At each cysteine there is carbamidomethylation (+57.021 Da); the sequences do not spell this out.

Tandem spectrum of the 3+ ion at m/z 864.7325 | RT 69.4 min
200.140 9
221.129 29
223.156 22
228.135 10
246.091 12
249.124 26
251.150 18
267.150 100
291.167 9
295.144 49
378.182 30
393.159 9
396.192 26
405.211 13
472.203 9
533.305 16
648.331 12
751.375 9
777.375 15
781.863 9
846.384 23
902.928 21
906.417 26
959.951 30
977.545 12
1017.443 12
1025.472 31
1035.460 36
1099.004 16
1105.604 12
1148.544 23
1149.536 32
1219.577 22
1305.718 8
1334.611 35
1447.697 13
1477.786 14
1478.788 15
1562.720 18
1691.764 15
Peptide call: FFTFMNLEDIDALEEEDKNSGK
ID confidence: firm
Mods: none; Mass error: +0.7 ppm; Backbone bonds with an ion: 18 of 21; Protein match: Tyrosine--tRNA ligase 1 (tyrS1, Q7N3W6); Species: Photorhabdus laumondii; Measured neutral mass: 2591.176 Da; Stretches of unproven order: S20-K22
Matched peaks: 200.140: int(NL-CO); 221.129: int(FT-CO); 228.135: int(NL); 246.091: int(MN); 249.124: int(FT); 291.167: y3; 295.144: b2; 378.182: b3-H2O; 393.159: int(FMN); 396.192: b3; 405.211: y4; 472.203: int(NLED); 533.305: y5; 648.331: y6; 777.375: y7; 781.863: y14++; 846.384: y15++; 902.928: y16++; 906.417: y8; 959.951: y17++; 1017.443: y9-H2O; 1025.472: y18++; 1035.460: y9; 1099.004: y19++; 1148.544: y10; 1149.536: y20++; 1219.577: y11; 1334.611: y12; 1447.697: y13; 1562.720: y14; 1691.764: y15
Another precursor seems to contribute: MGAYSIQLLLEGYGGR (2+), giving 751.375: y7; 977.545: y9; 1105.604: y10; 1305.718: y12

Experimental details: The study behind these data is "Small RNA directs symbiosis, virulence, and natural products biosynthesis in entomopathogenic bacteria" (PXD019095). Organism: Photorhabdus laumondii. Protease for the digest: trypsin. Run on Q Exactive.